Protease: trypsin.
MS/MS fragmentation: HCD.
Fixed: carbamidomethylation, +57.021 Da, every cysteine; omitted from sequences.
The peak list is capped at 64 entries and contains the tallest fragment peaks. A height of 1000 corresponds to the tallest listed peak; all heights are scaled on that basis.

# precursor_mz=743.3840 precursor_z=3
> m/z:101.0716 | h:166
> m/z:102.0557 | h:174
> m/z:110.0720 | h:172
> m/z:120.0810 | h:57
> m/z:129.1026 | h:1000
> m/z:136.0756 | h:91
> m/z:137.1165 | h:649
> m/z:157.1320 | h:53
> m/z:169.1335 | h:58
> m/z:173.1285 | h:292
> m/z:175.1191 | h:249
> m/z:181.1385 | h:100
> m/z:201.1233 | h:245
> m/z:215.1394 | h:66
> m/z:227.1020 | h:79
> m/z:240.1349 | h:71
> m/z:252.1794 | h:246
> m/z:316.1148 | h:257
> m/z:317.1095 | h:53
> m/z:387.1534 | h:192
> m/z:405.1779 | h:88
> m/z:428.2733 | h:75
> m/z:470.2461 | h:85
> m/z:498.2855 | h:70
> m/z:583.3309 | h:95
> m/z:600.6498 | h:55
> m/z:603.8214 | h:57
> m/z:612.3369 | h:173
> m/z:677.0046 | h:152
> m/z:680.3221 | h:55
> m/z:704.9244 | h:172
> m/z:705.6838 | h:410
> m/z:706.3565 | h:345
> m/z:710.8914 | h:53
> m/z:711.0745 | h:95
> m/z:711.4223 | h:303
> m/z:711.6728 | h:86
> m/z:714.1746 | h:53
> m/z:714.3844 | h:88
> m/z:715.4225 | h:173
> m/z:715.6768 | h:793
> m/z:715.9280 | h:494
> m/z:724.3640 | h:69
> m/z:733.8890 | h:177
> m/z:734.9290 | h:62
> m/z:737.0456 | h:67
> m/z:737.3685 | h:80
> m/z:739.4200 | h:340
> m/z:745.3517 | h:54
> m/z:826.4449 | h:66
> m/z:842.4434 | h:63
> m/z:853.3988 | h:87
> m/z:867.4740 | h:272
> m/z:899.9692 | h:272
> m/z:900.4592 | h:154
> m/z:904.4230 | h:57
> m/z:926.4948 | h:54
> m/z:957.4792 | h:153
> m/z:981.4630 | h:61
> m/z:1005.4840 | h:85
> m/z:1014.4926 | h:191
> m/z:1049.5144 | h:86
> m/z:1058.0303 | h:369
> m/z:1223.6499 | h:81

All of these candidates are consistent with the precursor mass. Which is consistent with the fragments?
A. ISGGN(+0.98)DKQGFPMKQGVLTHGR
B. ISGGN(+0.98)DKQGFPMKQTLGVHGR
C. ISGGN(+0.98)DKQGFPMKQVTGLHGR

Choose A, ISGGN(+0.98)DKQGFPMKQGVLTHGR.

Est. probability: 85%
Next best: ISGGNDKQ(+0.98)GFPMKQGVLTHGR 10%
Peak annotations under the best match: 175.1191 [y1 +R], 470.2461 [y4 +THG], 583.3309 [y5 +L], 739.4200 [y7 +GV], 867.4740 [y8 +Q], 498.2855 [y9 2+ +K], 1223.6499 [y11 +PM], 612.3369 [y11 2+], 714.3844 [y13 2+ +GF], 842.4434 [y15 2+ +KQ], 899.9692 [y16 2+ +D], 957.4792 [y17 2+ +N(+0.98)], 1014.4926 [y19 2+ +GG], 1058.0303 [y20 2+ +S], 705.6838 [y20 3+], 201.1233 [b2 +IS], 745.3517 [b14 2+], 603.8214 [y11-NH3 2+], 1005.4840 [y19-H2O 2+], 1049.5144 [y20-NH3 2+], 240.1349 [b3-H2O], 173.1285 [a2], 737.3685 [precursor-H2O 3+], 317.1095 [int SGGN(+0.98)], 101.0716 [immonium Q], 110.0720 [immonium H], 120.0810 [immonium F]